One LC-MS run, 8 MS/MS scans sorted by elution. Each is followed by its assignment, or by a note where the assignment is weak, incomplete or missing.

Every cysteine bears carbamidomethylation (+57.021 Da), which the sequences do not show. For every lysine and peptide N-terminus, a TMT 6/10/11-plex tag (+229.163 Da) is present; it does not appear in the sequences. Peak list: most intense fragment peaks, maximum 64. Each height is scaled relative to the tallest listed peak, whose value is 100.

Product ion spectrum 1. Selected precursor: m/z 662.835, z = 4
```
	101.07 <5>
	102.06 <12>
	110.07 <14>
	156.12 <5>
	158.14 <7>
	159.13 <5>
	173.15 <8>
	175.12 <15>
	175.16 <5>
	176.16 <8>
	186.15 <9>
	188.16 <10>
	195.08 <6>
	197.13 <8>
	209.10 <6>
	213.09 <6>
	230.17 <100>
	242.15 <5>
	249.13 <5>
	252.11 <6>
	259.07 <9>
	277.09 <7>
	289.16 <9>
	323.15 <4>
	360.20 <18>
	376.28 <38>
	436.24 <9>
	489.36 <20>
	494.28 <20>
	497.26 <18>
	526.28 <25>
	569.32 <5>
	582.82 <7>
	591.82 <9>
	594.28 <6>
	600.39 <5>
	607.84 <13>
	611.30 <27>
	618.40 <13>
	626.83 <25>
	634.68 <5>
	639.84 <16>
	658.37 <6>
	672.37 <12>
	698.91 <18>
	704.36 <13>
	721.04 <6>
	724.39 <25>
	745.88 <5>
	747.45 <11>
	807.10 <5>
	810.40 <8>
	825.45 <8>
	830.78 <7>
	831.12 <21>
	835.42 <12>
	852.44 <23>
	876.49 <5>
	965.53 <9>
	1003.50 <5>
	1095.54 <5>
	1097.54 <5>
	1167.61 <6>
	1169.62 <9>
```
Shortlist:
- KM(+31.99)EGDLNEM(+15.99)EIQLNHANR	0.85
- other	0.15
Mods: dioxidation on M2 and oxidation on M9; Elemental formula: C103[13C]8H184N30[15N]2O38S2; Calculated monoisotopic mass: 2647.3100 Da; Backbone bonds with an ion: 12 of 17; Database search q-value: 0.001; Neutral mass: 2647.311 Da
Peak labels: 101.07 (Q immonium), 102.06 (E immonium), 110.07 (H immonium), 175.12 (y_1+), 230.17 (tag ion), 249.13 (y_4++), 289.16 (y_2+), 323.15 (internal-NHA), 360.20 (y_3+), 497.26 (y_4+), 526.28 (b_5++), 582.82 (b_6++), 594.28 (y_5-NH3+), 611.30 (y_5+), 639.84 (b_7++), 704.36 (b_8++), 724.39 (y_6+), 835.42 (y_7-NH3+), 852.44 (y_7+), 965.53 (y_8+)

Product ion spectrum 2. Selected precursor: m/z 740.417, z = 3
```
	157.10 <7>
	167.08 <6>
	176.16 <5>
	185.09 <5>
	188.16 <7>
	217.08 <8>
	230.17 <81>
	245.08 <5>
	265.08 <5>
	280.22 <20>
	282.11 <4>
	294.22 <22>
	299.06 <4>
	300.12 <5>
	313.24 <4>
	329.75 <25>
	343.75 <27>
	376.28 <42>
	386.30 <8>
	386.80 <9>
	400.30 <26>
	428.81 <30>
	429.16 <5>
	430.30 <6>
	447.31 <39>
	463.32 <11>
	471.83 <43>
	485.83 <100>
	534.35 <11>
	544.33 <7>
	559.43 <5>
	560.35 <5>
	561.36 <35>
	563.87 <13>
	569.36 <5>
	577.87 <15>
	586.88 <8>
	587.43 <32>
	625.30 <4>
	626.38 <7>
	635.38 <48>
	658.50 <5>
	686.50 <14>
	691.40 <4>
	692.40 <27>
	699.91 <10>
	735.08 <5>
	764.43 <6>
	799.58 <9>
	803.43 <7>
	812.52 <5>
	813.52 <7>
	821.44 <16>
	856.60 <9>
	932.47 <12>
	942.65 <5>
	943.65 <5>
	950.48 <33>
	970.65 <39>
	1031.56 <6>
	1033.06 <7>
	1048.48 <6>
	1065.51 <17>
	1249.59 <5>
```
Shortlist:
- KVLGNPSN(+0.98)EEMNAK	0.99
Mods: deamidation on N8; Elemental formula: C87[13C]12H166N21[15N]3O30S; Calculated monoisotopic mass: 2218.2236 Da; Backbone bonds with an ion: 13 of 13; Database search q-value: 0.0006; Protein's organism: Mus musculus; Neutral mass: 2218.229 Da
Peak labels: 157.10 (internal-PS-CO), 167.08 (internal-PS-H2O), 185.09 (internal-PS), 217.08 (internal-N(+0.98)E-CO), 230.17 (tag ion), 245.08 (internal-N(+0.98)E), 282.11 (internal-PSN(+0.98)-H2O), 294.22 (b_1++), 300.12 (internal-PSN(+0.98)), 343.75 (b_2++), 376.28 (y_1+), 400.30 (b_3++), 428.81 (b_4++), 429.16 (internal-PSN(+0.98)E), 447.31 (y_2+), 485.83 (b_5++), 534.35 (b_6++), 544.33 (y_3-NH3+), 559.43 (a_1+), 561.36 (y_3+), 577.87 (b_7++), 587.43 (b_1+), 625.30 (y_9++), 626.38 (b_8-H2O++), 635.38 (b_8++), 658.50 (a_2+), 686.50 (b_2+), 691.40 (b_9-NH3++), 692.40 (y_4+), 699.91 (b_9++), 764.43 (b_10++), 799.58 (b_3+), 803.43 (y_5-H2O+), 821.44 (y_5+), 856.60 (b_4+), 932.47 (y_6-H2O+), 942.65 (a_5+), 943.65 (a_5+ iso1), 950.48 (y_6+), 970.65 (b_5+), 1048.48 (y_7-NH3+), 1065.51 (y_7+), 1249.59 (y_9+)

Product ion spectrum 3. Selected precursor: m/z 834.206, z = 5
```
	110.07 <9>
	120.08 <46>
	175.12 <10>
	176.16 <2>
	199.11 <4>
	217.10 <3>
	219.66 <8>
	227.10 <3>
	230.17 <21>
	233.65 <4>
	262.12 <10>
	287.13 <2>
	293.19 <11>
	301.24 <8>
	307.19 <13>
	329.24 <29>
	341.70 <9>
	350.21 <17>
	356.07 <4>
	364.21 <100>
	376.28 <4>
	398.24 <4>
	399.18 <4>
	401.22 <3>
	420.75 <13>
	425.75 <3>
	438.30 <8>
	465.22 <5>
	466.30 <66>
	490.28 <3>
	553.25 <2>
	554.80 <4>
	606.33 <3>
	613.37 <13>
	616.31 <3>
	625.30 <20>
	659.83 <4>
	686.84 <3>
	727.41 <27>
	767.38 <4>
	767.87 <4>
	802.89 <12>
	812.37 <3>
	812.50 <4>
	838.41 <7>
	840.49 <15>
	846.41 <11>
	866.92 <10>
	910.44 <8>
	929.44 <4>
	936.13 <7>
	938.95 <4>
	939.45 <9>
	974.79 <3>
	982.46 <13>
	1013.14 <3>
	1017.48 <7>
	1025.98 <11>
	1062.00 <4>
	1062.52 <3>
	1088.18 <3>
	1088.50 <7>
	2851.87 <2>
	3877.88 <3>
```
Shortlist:
- VHFNLPEDDKDM(+15.99)EASSGSGAANTSQTRPNSFPER with an M+1 precursor	0.85
- VHFNLP(+15.99)EDDKDMEASSGSGAANTSQTRPNSFPER with an M+1 precursor	0.15
The doubt is over which residue is modified.
Mods: oxidation on M12; Elemental formula: C169[13C]8H275N49[15N]2O63S; Calculated monoisotopic mass: 4164.9813 Da; Backbone bonds with an ion: 18 of 33; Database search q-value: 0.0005; Protein's organism: Mus musculus; Neutral mass: 4165.994 Da (M+1 peak)
Peak labels (top candidate): 110.07 (H immonium), 120.08 (F immonium), 175.12 (y_1+), 199.11 (internal-PE-CO), 227.10 (internal-PE), 230.17 (tag ion), 233.65 (b_2++), 262.12 (internal-FN), 287.13 (y_2-NH3+), 301.24 (a_1+), 307.19 (b_3++), 329.24 (b_1+), 364.21 (b_4++), 399.18 (internal-HFN), 401.22 (y_3+), 420.75 (b_5++), 438.30 (a_2+), 466.30 (b_2+), 613.37 (b_3+), 616.31 (y_10++), 659.83 (y_11++), 727.41 (b_4+), 767.38 (y_13++), 802.89 (y_14++), 812.50 (a_5+), 838.41 (y_15++), 840.49 (b_5+), 846.41 (y_7+), 866.92 (y_16++), 910.44 (y_17++), 929.44 (internal-PEDDKD), 938.95 (y_18++), 939.45 (y_18++ iso1), 982.46 (y_19++), 1017.48 (y_20-NH3++), 1025.98 (y_20++)

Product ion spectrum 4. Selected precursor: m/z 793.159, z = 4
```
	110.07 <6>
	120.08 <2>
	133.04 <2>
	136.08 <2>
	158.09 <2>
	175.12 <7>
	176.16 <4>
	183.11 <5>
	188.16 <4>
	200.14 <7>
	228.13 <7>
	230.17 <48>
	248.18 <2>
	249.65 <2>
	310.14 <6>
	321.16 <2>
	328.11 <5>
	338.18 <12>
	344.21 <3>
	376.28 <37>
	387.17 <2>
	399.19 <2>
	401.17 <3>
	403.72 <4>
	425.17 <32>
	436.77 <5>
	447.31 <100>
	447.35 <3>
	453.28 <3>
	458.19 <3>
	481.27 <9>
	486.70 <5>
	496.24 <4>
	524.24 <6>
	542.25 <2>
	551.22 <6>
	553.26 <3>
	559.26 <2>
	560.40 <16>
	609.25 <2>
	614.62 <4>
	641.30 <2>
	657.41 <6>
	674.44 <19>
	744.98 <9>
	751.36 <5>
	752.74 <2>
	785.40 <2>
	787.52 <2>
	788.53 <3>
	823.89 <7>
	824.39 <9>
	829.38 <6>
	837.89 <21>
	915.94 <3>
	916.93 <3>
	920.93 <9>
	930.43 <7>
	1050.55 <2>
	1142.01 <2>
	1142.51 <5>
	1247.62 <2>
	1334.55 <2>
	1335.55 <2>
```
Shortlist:
- NHCCNGEESKPSPPDDVLNIAK with an M+1 precursor	0.99
Mods: only the fixed ones; Elemental formula: C125[13C]12H221N34[15N]3O44S2; Calculated monoisotopic mass: 3167.5948 Da; Backbone bonds with an ion: 14 of 21; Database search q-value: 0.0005; Protein's organism: Mus musculus; Neutral mass: 3168.607 Da (M+1 peak)
Peak labels: 110.07 (H immonium), 133.04 (C(cam) immonium), 200.14 (internal-LN-CO), 228.13 (internal-LN), 230.17 (tag ion), 310.14 (internal-PPD), 321.16 (b_3++), 328.11 (internal-PDD), 344.21 (b_1+), 376.28 (y_1+), 401.17 (b_4++), 425.17 (internal-PPDD), 447.31 (y_2+), 453.28 (a_2+), 458.19 (b_5++), 481.27 (b_2+), 486.70 (b_6++), 524.24 (internal-PPDDV), 551.22 (b_7++), 560.40 (y_3+), 609.25 (internal-PSPPDD), 641.30 (b_3+), 657.41 (y_4-NH3+), 674.44 (y_4+), 787.52 (y_5+), 788.53 (y_5+ iso1), 829.38 (b_10-NH3++), 837.89 (b_10++), 920.93 (b_12-H2O++), 1142.01 (b_16++), 1142.51 (b_16++ iso1)

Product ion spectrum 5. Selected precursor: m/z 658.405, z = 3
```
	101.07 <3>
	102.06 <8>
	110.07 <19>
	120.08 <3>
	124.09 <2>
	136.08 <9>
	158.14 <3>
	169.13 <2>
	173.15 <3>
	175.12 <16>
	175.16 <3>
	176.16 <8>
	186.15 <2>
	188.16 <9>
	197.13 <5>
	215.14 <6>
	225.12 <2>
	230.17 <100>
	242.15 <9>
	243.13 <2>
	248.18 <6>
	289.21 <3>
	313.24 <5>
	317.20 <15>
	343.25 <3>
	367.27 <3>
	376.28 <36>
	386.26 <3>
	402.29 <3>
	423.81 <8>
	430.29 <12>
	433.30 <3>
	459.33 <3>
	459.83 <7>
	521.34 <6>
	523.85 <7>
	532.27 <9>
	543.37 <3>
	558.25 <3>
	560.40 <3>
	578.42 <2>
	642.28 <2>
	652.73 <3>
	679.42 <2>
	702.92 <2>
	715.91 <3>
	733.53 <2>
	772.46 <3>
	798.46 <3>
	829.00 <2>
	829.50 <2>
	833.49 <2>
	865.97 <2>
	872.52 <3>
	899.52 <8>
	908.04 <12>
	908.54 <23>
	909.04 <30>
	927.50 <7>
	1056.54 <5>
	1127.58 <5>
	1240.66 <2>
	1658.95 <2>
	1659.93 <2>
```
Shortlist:
- SLLD(-18.01)ASEEAIKK	0.65
- SLLDAS(-18.01)EEAIKK	0.15
- SLLDASE(-18.01)EAIKK	0.05
The doubt is over which residue is modified.
Protein's organism: Mus musculus; Neutral mass: 1972.193 Da
Peak labels (top candidate): 102.06 (E immonium), 230.17 (tag ion), 289.21 (a_1+), 317.20 (b_1+), 367.27 (y_2++), 376.28 (y_1+), 402.29 (a_2+), 423.81 (y_3++), 430.29 (b_2+), 459.33 (y_4++), 523.85 (y_5++), 543.37 (b_3+), 652.73 (precursor-NH3+++), 715.91 (y_9++), 733.53 (y_2+), 772.46 (y_10++), 798.46 (b_6+), 829.00 (y_11++), 829.50 (y_11++ iso1), 927.50 (b_7+), 1056.54 (b_8+), 1127.58 (b_9+), 1240.66 (b_10+)

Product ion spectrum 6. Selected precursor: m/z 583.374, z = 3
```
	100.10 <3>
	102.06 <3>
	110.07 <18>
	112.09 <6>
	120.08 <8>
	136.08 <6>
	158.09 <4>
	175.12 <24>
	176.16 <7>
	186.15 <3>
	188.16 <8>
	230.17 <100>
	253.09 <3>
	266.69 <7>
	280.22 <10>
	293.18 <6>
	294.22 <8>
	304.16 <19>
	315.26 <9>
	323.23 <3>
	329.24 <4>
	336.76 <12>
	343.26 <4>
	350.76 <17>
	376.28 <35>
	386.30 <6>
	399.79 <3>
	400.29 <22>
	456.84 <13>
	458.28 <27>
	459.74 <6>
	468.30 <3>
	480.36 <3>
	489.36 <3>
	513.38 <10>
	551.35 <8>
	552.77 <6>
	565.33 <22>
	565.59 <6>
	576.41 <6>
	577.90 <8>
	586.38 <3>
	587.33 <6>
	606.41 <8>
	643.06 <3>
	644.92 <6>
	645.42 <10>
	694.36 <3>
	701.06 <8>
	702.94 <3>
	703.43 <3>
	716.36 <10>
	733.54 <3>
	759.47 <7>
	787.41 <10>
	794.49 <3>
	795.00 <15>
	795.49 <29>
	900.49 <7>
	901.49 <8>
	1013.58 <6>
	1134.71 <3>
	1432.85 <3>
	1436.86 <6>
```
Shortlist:
- LDEEALLKK with an M+2 precursor	0.99
Mods: only the fixed ones; Elemental formula: C71[13C]12H143N14[15N]3O22; Calculated monoisotopic mass: 1745.0907 Da; Backbone bonds with an ion: 8 of 8; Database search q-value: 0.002; Protein's organism: Mus musculus; Neutral mass: 1747.100 Da (M+2 peak)
Peak labels: 102.06 (E immonium), 230.17 (tag ion), 315.26 (a_1+), 343.26 (b_1+), 376.28 (y_1+), 458.28 (b_2+), 480.36 (y_4++), 587.33 (b_3+), 644.92 (y_7++), 645.42 (y_7++ iso1), 716.36 (b_4+), 733.54 (y_2+), 787.41 (b_5+), 900.49 (b_6+), 901.49 (b_6+ iso1), 1013.58 (b_7+)

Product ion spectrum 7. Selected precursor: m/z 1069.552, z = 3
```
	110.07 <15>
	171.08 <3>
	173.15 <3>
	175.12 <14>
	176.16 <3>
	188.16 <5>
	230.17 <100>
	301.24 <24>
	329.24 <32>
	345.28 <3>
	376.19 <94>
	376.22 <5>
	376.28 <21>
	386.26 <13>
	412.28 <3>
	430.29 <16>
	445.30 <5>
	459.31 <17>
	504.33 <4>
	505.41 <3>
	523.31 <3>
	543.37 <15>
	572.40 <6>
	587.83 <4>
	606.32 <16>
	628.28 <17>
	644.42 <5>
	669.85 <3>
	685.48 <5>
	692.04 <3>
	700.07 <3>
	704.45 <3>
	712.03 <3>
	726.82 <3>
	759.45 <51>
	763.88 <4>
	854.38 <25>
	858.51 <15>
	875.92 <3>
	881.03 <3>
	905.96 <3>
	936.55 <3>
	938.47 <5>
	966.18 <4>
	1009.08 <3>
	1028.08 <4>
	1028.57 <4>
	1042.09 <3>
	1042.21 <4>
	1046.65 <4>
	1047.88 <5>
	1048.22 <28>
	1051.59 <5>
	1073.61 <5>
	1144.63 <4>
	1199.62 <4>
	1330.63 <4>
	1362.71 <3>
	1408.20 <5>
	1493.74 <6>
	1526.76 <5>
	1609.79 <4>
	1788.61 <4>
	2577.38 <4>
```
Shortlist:
- VTLTDVSQTSASLM(+15.99)WEKPEHDGGSR with an M+1 precursor	0.99
Mods: oxidation on M14; Elemental formula: C131[13C]8H223N35[15N]2O47S; Calculated monoisotopic mass: 3204.6127 Da; Backbone bonds with an ion: 13 of 24; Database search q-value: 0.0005; Protein's organism: Mus musculus; Neutral mass: 3205.634 Da (M+1 peak)
Peak labels: 110.07 (H immonium), 175.12 (y_1+), 230.17 (tag ion), 301.24 (a_1+), 329.24 (b_1+), 376.19 (y_4+), 412.28 (b_2-H2O+), 430.29 (b_2+), 543.37 (b_3+), 606.32 (y_9++), 628.28 (y_6+), 644.42 (b_4+), 759.45 (b_5+), 763.88 (y_11++), 854.38 (y_8+), 858.51 (b_6+), 1047.88 (precursor-CH4SO+++), 1048.22 (precursor-CH4SO+++ iso1), 1073.61 (b_8+), 1526.76 (y_11+), 1609.79 (y_12-CH4SO+)

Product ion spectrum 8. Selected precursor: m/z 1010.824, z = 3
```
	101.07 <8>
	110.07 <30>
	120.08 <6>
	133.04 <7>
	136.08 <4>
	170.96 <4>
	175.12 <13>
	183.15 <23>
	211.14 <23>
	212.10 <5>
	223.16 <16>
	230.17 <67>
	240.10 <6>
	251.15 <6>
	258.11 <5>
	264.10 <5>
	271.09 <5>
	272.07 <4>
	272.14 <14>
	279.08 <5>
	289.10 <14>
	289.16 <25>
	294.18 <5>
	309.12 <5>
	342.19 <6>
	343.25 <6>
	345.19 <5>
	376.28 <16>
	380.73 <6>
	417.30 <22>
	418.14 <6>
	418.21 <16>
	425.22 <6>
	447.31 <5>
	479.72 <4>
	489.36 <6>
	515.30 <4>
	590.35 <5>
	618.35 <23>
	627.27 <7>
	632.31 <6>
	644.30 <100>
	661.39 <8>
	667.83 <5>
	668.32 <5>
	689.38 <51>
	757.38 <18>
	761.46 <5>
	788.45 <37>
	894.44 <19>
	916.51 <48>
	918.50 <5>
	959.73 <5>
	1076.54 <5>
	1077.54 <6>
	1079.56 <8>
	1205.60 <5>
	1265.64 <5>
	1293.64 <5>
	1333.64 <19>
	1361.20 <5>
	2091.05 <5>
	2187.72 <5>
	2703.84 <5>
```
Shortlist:
- LGW(+31.99)AVQCQEPLMMM(+15.99)ALHIPEENR	0.40
- LGW(+31.99)AVQCQEPLMM(+15.99)MALHIPEENR	0.30
- LGW(+31.99)AVQCQEPLM(+15.99)MMALHIPEENR	0.20
- other	0.10
The doubt is over which residue is modified.
Protein's organism: Mus musculus; Neutral mass: 3029.450 Da
Peak labels (top candidate): 101.07 (Q immonium), 110.07 (H immonium), 133.04 (C(cam) immonium), 175.12 (y_1+), 183.15 (internal-PL-CO), 211.14 (internal-PL), 223.16 (internal-LH-CO), 230.17 (tag ion), 240.10 (internal-QE-H2O), 251.15 (internal-LH), 258.11 (internal-QE), 272.14 (y_2-NH3+), 279.08 (internal-MM(+15.99)), 289.10 (internal-QC), 289.16 (y_2+), 342.19 (internal-PLM), 343.25 (b_1+), 418.14 (internal-CQE), 418.21 (y_3+), 590.35 (a_3+), 618.35 (b_3+), 627.27 (y_5-NH3+), 644.30 (y_5+), 661.39 (a_4+), 689.38 (b_4+), 757.38 (y_6+), 788.45 (b_5+), 894.44 (y_7+), 916.51 (b_6+), 1076.54 (b_7+), 1077.54 (b_7+ iso1), 1333.64 (b_9+)

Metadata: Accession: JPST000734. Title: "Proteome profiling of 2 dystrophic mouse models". Origin (species): Mus musculus. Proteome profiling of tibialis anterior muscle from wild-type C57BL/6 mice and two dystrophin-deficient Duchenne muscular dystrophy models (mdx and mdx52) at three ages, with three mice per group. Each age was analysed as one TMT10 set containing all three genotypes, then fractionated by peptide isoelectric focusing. The sample: strain: C57BL/6 background; material: tibialis anterior muscle; health: mixed: healthy and Duchenne muscular dystrophy models; time: 80 weeks of age; multiplexed genotypes: wild type, mdx, mdx52 (3 mice each); fraction: IEF fraction 66. Digested with trypsin. Which instrument and fragmentation? Q Exactive and HCD.